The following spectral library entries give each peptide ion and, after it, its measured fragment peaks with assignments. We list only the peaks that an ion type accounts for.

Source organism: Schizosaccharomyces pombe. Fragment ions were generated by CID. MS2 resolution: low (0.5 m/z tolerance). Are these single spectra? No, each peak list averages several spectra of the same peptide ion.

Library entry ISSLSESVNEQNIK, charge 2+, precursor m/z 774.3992
374.4 141 y3
485.4 127 y4-NH3
502.4 272 y4
617.3 114 b6
631.4 318 y5
665.4 422 y12-H2O^2
674.5 121 y12^2
718.0 117 y13^2
728.4 200 y6-NH3
745.5 999 y6
746.4 129 y6 iso1
765.4 628 precursor-H2O^2
785.5 113 b8-H2O
844.6 200 y7
931.5 920 y8
932.4 261 y8 iso1
1060.6 395 y9
1061.5 115 y9 iso1
1147.6 550 y10
1148.5 159 y10 iso1
ID confidence: confident, 99%

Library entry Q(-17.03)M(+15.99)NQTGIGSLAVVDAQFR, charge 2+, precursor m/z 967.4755
450.3 184 y3
602.2 84 b5
636.3 999 y5
637.4 91 y5 iso1
735.5 741 y6
772.4 399 b7
829.5 122 b8
834.6 499 y7
905.4 381 y8
1011.6 156 b10-H2O
1029.4 205 b10
1100.3 335 b11
1162.7 587 y11
1181.7 313 b12-H2O
1612.8 117 b16
ID confidence: confident, 99%